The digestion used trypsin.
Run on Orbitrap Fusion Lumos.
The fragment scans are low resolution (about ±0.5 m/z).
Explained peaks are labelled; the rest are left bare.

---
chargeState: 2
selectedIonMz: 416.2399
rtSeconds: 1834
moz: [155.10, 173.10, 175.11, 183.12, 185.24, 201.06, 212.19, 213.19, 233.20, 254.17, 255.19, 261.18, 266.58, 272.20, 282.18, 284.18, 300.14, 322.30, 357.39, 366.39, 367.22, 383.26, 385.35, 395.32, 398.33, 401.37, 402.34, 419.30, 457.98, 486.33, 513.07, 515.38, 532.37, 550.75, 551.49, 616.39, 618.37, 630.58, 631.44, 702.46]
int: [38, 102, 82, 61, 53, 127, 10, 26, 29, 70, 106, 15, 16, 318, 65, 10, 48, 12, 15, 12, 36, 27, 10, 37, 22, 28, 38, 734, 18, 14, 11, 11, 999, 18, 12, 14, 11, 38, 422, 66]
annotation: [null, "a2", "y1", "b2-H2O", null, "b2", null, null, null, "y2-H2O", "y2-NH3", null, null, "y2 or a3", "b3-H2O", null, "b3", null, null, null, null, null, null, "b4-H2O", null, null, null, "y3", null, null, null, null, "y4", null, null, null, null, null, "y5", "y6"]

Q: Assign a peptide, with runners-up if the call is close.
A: EAVLFPR - 0.99

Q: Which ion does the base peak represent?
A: m/z 532.37 corresponds to y4, i.e. the last 4 residues (LFPR), charge 1+.

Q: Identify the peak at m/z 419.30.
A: That peak, m/z 419.30, is y3: the last 3 residues (FPR), charge 1+.